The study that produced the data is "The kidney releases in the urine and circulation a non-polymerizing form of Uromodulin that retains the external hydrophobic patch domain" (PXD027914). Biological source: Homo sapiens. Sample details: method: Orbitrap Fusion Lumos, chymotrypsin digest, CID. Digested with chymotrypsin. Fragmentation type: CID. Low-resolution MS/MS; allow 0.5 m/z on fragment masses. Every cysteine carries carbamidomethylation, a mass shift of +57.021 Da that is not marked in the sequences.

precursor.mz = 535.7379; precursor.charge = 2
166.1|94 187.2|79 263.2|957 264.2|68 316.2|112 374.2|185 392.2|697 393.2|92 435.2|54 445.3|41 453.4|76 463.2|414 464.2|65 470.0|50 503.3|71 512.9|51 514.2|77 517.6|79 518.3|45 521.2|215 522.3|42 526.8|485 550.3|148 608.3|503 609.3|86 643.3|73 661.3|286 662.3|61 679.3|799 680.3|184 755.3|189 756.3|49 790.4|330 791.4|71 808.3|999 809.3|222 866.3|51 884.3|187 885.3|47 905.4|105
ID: SVEFSEEPF
Estimated probability: 0.99
Modified residues: none
Molecular formula: C49H67N9O18
Monoisotopic mass: 1069.4604 Da
Intensity explained: 93%
From protein: Lysosomal alpha-glucosidase (GAA, P10253)
Position in protein: 210-218
Protein's organism: Homo sapiens
Assignments:
- y1+ +F, 166.1
- y2+ +P, 263.2
- y3+ +E, 392.2
- y4+ +E, 521.2
- y5+ +S, 608.3
- y6+ +F, 755.3
- y7+ +E, 884.3
- b2+ +SV, 187.2
- b3+ +E, 316.2
- b4+ +F, 463.2
- b5+ +S, 550.3
- b6+ +E, 679.3
- b7+ +E, 808.3
- b8+ +P, 905.4
- y3-H2O+, 374.2
- y4-H2O+, 503.3
- y7-H2O+, 866.3
- b4-H2O+, 445.3
- b6-H2O+, 661.3
- b7-H2O+, 790.4
- a4+, 435.2
- p-H2O++, 526.8
- y3+ M+1, 393.2
- b4+ M+1, 464.2
- y5+ M+1, 609.3
- b6-H2O+ M+1, 662.3
- b6+ M+1, 680.3
- y6+ M+1, 756.3
- b7+ M+1, 809.3
- y7+ M+1, 885.3